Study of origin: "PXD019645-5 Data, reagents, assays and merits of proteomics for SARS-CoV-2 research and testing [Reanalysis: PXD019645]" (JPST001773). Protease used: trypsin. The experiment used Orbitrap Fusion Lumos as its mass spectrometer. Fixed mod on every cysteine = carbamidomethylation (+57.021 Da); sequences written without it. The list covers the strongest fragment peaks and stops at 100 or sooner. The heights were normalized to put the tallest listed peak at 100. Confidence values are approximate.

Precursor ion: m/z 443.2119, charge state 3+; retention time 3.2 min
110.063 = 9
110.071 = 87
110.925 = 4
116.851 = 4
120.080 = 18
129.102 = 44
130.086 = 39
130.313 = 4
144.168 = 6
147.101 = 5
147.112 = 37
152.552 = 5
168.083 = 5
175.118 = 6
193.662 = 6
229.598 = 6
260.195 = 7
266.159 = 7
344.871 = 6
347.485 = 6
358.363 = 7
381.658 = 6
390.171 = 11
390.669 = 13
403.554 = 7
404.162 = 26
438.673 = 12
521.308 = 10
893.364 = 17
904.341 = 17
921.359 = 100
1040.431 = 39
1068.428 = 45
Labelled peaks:
imm H	110.071
imm F	120.080
y1-H2O+	129.102
y1-NH3+	130.086
y1+	147.112
y2+	260.195
b2+	266.159
b6++	404.162
y4+	521.308
a7+	893.364
b7-NH3+	904.341
b7+	921.359
a8+	1040.431
b8+	1068.428
Sequences that fit:
- HKDECHNFIK [95%]
Precursor error: -0.0 ppm
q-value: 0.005
Measured neutral mass: 1326.614 Da